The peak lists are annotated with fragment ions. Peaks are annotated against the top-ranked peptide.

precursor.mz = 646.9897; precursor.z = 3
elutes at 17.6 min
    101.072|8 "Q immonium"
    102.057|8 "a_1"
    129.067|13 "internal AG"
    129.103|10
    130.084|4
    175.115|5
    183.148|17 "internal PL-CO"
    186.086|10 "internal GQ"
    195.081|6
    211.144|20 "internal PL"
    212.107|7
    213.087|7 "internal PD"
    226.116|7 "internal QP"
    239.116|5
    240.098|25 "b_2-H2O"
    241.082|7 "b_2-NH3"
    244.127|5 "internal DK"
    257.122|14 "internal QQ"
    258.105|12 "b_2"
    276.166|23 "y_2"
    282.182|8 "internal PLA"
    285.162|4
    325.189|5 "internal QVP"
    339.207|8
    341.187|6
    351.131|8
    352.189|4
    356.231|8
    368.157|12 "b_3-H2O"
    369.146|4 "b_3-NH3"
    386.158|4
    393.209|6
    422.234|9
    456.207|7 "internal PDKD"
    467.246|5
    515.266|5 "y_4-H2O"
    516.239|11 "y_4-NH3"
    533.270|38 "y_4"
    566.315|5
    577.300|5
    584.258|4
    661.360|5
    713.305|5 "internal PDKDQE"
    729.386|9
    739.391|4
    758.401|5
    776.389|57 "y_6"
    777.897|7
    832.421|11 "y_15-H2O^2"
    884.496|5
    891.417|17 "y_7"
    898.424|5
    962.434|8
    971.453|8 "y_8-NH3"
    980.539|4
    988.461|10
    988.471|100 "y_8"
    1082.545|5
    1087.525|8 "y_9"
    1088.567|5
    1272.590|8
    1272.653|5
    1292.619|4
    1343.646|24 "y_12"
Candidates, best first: {"EQQPLAGQVPDKDQETR": "high, 98%"}
Modifications: none | Elemental formula: C80H131N25O31 | Calculated monoisotopic mass: 1937.9443 Da | Precursor error: +1.5 ppm | Bonds covered: 8 of 16

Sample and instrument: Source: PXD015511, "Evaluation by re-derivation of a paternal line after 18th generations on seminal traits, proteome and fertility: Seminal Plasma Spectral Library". The sample comes from Oryctolagus cuniculus. The study asks whether 18 generations of selection for daily weight gain in a paternal rabbit line changed semen traits, the seminal plasma and sperm proteome, and fertility, by comparing two groups re-derived from vitrified embryos. These runs form a spectral library: a pool of seminal plasma from both groups, split into gel slices and run in data-dependent mode to support later SWATH quantification. Pooled seminal plasma was resolved by 1D SDS-PAGE into 5 slices, in-gel trypsin digested, and analysed by nano-LC (C18, 30 min gradient) on a TripleTOF 5600 in data-dependent acquisition for a spectral library. Recorded for this sample: strain: paternal line R; material: seminal plasma; extract: 1D SDS-PAGE gel slices, in-gel trypsin digest. Cleavage enzyme: trypsin. The data come from TripleTOF 5600.